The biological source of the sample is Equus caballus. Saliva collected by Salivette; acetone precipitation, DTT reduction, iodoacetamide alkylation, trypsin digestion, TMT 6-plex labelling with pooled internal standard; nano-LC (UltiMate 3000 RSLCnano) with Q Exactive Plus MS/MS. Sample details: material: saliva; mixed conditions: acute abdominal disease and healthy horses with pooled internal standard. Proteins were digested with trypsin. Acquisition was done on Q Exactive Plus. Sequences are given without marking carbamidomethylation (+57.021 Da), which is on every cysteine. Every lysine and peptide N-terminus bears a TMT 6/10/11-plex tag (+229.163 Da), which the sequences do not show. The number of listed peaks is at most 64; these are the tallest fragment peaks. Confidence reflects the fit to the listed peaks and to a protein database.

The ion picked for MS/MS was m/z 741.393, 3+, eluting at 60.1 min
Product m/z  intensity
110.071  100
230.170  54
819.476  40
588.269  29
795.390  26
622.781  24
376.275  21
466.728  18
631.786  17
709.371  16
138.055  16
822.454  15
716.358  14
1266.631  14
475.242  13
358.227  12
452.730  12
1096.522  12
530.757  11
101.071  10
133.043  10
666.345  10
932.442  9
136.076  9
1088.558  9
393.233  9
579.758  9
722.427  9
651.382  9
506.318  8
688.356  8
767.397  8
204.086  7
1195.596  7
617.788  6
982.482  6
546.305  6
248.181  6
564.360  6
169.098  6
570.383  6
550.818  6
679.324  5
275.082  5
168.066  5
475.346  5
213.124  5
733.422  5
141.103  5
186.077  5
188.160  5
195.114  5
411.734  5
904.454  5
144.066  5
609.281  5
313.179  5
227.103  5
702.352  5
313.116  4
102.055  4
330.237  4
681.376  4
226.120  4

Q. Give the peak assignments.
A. {"376.275": "y1", "564.360": "y3", "651.382": "y4", "722.427": "y5", "819.476": "y6", "546.305": "b3", "709.371": "b4", "822.454": "b5", "982.482": "b6", "1096.522": "b7", "1195.596": "b8", "1266.631": "b9", "702.352": "b10++", "681.376": "a4", "101.071": "imm Q", "110.071": "imm H", "133.043": "imm C(cam)", "136.076": "imm Y", "230.170": "intact tag"}

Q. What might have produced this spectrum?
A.
1) SQTYICNVAHPASSTK (99%)

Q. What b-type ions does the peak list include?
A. b3, b4, b5, b6, b7, b8, b9 and b10.

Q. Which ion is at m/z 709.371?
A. The annotation at m/z 709.371 is b4, which stands for the first 4 residues (SQTY), charge 1+.

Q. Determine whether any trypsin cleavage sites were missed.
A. It has none.